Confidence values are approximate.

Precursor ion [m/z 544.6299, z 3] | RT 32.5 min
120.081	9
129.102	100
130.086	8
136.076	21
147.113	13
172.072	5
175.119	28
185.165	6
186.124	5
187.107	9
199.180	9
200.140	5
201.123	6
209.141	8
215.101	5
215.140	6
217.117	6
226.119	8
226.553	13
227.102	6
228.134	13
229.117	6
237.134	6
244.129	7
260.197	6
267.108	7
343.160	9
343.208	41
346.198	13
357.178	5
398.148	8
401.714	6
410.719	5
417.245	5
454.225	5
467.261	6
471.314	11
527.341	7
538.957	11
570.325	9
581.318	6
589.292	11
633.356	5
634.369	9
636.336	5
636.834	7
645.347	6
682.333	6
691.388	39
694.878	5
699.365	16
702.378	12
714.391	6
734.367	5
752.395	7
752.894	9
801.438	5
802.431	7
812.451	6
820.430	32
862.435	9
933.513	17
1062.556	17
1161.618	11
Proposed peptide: KDVQVEIEGYKPAR (prob. 0.99)
Mods: none | Theoretical neutral mass: 1630.8679 Da | Error: +0.0 ppm | Intensity explained: 59% | Backbone bonds with an ion: 10 of 13 | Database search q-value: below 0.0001 | Neutral mass: 1630.868 Da | Peptide ends: one end was not made by the enzyme | Order not fixed by the main ion series: V3-Q4, Y10-K11, P12-A13
Annotation: 175.119 is y1, 343.208 is y3, 634.369 is y5, 691.388 is y6, 346.198 is y6++, 820.430 is y7, 410.719 is y7++, 933.513 is y8, 467.261 is y8++, 1062.556 is y9, 1161.618 is y10, 581.318 is y10++, 694.878 is y12++, 752.395 is y13++, 244.129 is b2, 570.325 is b5, 699.365 is b6, 812.451 is b7, 645.347 is b11++, 401.714 is y7-H2O++, 226.119 is b2-H2O, 227.102 is b2-NH3, 454.225 is b4-NH3, 682.333 is b6-NH3, 636.336 is b11-H2O++, 636.834 is b11-NH3++, 538.957 is precursor-NH3+++, 187.107 is internal DV-CO, 200.140 is internal VQ-CO, 201.123 is internal VE-CO, 215.101 is internal DV, 228.134 is internal VQ, 229.117 is internal VE, 343.160 is internal DVQ, 357.178 is internal QVE, 136.076 is imm. Y, 752.894 is y13++ isotope

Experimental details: Species sampled: Fervidobacterium pennivorans DSM 9078. Sample conditions: strain: DSM 9078; genome: CP003260. Protein digestion was performed with trypsin. The mass spectrometer used for acquisition was Orbitrap Exploris 480.